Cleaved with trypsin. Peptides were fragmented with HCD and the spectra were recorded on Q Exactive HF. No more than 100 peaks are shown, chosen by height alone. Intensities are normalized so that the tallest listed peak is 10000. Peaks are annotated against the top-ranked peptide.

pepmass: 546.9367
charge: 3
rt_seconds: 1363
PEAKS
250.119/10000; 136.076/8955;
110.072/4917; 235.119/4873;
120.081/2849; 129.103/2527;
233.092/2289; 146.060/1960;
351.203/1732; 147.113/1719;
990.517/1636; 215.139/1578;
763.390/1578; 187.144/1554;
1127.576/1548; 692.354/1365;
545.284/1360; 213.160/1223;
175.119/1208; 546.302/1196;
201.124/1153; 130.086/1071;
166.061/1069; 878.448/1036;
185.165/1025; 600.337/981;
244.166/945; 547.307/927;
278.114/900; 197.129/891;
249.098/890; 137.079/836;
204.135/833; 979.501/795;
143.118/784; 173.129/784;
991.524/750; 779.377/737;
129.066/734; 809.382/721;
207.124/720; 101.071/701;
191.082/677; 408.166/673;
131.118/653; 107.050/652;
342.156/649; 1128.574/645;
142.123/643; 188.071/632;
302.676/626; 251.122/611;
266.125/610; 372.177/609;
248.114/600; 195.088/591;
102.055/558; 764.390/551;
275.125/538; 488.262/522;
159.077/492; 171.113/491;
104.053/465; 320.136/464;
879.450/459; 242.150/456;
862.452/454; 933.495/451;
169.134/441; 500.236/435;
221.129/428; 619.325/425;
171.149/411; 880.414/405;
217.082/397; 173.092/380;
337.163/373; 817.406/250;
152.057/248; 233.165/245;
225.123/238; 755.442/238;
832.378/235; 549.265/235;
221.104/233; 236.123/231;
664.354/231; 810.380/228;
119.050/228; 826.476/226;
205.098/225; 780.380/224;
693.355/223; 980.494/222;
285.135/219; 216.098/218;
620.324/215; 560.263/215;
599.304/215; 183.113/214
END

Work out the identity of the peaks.
147.113: y1 +K
204.135: y2 +G
351.203: y3 +F
488.262: y4 +H
545.284: y5 +G
692.354: y6 +F
763.390: y7 +A
862.452: y8 +V
933.495: y9 +A
990.517: y10 +G
1127.576: y11 +H
278.114: b2 +NY
129.103: y1-H2O
130.086: y1-NH3
250.119: a2
101.071: internal GA-CO
129.066: internal GA
143.118: internal AV-CO
171.113: internal AV
195.088: internal HG
205.098: internal FG
207.124: internal PH-CO
235.119: internal PH
242.150: internal AVA
266.125: internal HGA
275.125: internal HH
285.135: internal HF
342.156: internal FGH
372.177: internal PHH
500.236: internal PHHGA
599.304: internal PHHGAV
110.072: Imm-H
120.081: Imm-F
136.076: Imm-Y
137.079: Imm-Y 13C
236.123: internal PH 13C
251.122: a2 13C
693.355: y6 13C
764.390: y7 13C
991.524: y10 13C
1128.574: y11 13C

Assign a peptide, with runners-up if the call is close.
NYPHHGAVAFGHFGK, 0.99